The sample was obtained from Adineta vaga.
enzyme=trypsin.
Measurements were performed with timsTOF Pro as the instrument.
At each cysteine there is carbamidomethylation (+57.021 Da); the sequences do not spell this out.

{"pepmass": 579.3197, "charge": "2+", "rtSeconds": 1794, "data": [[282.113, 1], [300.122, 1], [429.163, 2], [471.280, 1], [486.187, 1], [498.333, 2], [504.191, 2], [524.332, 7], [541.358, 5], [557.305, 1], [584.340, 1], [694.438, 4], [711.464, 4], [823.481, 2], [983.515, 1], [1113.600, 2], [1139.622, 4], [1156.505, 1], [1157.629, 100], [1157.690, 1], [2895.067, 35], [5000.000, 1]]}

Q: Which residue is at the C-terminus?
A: It is arginine (R).

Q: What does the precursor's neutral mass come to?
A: In daltons, 1156.625, from (m/z − 1.00728) × 2.

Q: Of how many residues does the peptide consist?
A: 10 residues long.

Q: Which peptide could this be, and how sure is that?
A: [Acetyl]-SSTEGIPIRR [99%]

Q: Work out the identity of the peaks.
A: 1157.629 = precursor | 524.332 = y4-NH3 | 541.358 = y4 | 694.438 = y6-NH3 | 711.464 = y6 | 823.481 = y7-NH3 | 504.191 = b5 | 429.163 = b4-H2O | 983.515 = b9 | 300.122 = b3-H2O | 471.280 = y8++ | 486.187 = b5-H2O

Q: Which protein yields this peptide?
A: Chromo domain-containing protein (EDS130_LOCUS22652, A0A813Z6V3, Adineta ricciae), residues 233 to 242; the same sequence is also encoded elsewhere (other genes: 1).

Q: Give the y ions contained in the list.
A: y4, y6 and y8.

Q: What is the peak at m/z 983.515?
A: That's b9 at m/z 983.515, in other words the first 9 residues (SSTEGIPIR), charge 1+.

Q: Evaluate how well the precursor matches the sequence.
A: Referenced to the computed m/z of 579.3173, the error is +4.2 ppm.